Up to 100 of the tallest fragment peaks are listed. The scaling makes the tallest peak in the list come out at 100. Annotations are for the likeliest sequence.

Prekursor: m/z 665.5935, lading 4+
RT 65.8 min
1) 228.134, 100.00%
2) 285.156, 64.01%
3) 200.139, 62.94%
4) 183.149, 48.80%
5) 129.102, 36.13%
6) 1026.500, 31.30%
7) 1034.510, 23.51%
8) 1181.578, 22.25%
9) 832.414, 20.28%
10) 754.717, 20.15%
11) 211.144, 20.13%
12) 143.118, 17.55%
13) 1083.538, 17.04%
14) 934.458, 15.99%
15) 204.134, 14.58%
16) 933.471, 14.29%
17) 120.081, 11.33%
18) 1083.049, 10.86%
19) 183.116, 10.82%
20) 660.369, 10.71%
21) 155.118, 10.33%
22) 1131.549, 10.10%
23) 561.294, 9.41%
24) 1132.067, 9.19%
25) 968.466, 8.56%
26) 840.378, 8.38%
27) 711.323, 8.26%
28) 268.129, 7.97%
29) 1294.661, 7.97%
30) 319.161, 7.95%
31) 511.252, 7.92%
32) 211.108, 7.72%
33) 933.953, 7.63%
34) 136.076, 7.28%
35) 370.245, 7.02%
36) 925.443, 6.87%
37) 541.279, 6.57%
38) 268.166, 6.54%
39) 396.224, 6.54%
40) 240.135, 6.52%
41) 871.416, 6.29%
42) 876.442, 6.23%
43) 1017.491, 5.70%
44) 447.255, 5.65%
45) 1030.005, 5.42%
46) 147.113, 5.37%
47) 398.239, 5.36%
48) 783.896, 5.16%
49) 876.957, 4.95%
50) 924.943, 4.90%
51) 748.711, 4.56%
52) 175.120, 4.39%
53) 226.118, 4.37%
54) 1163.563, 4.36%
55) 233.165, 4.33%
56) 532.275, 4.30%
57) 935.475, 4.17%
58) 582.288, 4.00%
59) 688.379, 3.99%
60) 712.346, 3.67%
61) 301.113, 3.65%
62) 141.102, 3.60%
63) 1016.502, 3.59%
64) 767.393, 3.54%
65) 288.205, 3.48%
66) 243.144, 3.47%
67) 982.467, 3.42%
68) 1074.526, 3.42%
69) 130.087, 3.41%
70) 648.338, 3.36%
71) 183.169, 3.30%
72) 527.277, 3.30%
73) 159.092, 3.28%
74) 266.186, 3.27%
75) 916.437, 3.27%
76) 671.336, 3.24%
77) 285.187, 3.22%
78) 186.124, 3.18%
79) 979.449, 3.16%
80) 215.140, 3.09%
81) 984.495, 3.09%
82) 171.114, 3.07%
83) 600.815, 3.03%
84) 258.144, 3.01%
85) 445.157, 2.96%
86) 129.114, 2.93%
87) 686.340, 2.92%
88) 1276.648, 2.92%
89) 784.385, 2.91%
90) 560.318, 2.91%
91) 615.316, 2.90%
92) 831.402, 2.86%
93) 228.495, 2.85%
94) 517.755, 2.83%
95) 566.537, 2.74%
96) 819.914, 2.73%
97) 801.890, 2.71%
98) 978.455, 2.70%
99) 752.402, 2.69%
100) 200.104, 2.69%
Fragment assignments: 147.113 y1 +K | 204.134 y2 +G | 319.161 y3 +D | 447.255 y4 +K | 561.294 y5 +N | 660.369 y6 +V | 832.414 y8 +GD | 933.471 y9 +T | 1034.510 y10 +T | 517.755 y10²⁺ | 1181.578 y11 +F | 1294.661 y12 +I | 876.442 y16²⁺ | 933.953 y17²⁺ +D | 1026.500 y19²⁺ +GQ | 1083.049 y20²⁺ +L | 754.717 y21³⁺ +P | 228.134 b2 +NL | 285.156 b3 +G | 398.239 b4 +I | 129.102 y1-H2O | 130.087 y1-NH3 | 186.124 y2-H2O | 916.437 y9-NH3 | 1016.502 y10-H2O | 1017.491 y10-NH3 | 1163.563 y11-H2O | 582.288 y11-H2O²⁺ | 1276.648 y12-H2O | 767.393 y14-H2O²⁺ | 924.943 y17-H2O²⁺ | 925.443 y17-NH3²⁺ | 1074.526 y20-NH3²⁺ | 211.108 b2-NH3 | 268.129 b3-NH3 | 200.139 a2 | 370.245 a4 | 143.118 LG-CO internal | 171.114 LG internal | 183.149 IP-CO internal | 211.144 IP internal | 240.135 EK-H2O internal | 243.144 NK internal | 258.144 EK internal | 268.166 GIP internal | 301.113 GQD internal | 396.224 PLGQ internal | 445.157 DAEE internal | 511.252 PLGQD internal | 120.081 imm F | 934.458 y17²⁺+i
Suggested sequence: NLGIPLGQDAEEKIFTTGDVNKDGK - 99%
Modifications: none; Elemental formula: C115H187N31O41; Explained intensity: 75%; Cleavages seen: 18 of 24; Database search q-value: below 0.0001; Stretches of unproven order: N1-L2, G7-Q8, A10-K13, G18-D19

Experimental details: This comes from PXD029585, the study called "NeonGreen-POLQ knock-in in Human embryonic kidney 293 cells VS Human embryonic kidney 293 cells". Sampled organism(s): Homo sapiens. Conditions of this sample: strain: HEK-293T; material: nuclear extract; extract: mNeonGreen-Trap immunoprecipitation. Protease: trypsin. Data were collected with HCD fragmentation on Orbitrap Exploris 480.